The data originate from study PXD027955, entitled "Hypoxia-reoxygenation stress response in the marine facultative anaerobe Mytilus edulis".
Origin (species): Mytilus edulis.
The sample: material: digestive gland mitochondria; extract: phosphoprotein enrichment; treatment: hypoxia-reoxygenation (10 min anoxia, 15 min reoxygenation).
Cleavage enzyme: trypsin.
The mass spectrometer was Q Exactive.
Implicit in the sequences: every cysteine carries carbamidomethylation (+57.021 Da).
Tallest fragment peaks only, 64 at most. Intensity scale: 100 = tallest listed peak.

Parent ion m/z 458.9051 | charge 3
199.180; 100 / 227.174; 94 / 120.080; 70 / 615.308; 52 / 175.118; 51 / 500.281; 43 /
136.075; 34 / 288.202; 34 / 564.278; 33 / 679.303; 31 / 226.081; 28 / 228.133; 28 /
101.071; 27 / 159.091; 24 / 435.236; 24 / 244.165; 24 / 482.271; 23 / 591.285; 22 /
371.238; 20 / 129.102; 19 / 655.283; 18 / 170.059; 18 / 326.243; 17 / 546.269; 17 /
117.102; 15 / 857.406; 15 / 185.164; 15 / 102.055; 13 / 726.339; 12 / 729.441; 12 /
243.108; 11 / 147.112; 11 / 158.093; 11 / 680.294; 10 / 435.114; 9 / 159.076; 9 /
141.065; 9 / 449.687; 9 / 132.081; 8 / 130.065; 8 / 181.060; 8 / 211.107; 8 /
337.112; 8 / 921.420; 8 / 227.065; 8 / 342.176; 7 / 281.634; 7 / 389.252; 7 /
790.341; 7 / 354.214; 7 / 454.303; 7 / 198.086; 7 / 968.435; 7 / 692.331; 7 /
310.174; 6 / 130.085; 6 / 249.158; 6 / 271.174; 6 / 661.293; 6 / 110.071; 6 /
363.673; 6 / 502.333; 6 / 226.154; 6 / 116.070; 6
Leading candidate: LLVQNQDEM(ox)LR (secure, 99%)
Intensity explained: 52%
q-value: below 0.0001
Protein: ADP/ATP translocase (MEDL_43957, A0A8S3TBB4)
Residues whose order the peaks leave open: N5-Q6
Fragment assignments: 101.071 imm Q; 102.055 imm E; 158.093 y_1-17; 175.118 y_1; 199.180 a_2; 227.174 b_2; 271.174 y_2-17; 288.202 y_2; 326.243 b_3; 342.176 VQN internal; 371.238 y_3-64; 435.236 y_3; 454.303 b_4; 500.281 y_4-64; 546.269 y_4-18; 564.278 y_4; 615.308 y_5-64; 661.293 y_5-18; 679.303 y_5; 790.341 y_6-17; 857.406 y_7-64